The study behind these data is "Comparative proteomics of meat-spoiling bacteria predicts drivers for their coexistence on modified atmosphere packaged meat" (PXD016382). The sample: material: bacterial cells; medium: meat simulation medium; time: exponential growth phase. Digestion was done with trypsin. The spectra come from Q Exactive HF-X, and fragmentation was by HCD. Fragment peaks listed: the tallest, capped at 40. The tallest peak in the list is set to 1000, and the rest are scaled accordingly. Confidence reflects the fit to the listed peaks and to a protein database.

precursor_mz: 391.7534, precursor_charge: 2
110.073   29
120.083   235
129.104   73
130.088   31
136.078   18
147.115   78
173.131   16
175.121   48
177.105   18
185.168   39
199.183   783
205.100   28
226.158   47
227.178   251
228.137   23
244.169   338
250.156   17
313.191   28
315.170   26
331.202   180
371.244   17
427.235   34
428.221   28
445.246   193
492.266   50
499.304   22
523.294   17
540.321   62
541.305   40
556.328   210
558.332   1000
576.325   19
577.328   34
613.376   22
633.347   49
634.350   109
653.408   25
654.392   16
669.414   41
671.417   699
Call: LLKHSGK
Match confidence: probable, 95%
Formula: C35H63N11O9
Calculated mass: 781.4810 Da
Intensity explained: 30%
From protein: DUF1576 domain-containing protein (RAK27_12055, A0AAW9JUW9)
Protein positions: 280-286
Protein's organism: Carnobacterium maltaromaticum
Neutral mass: 781.492 Da
Stretches of unproven order: K3-G6
Matched peaks:
  147.115 y1
  556.328 y5
  669.414 y6
  227.178 b2
  129.104 y1-H2O
  130.088 y1-NH3
  199.183 a2
  110.073 imm. H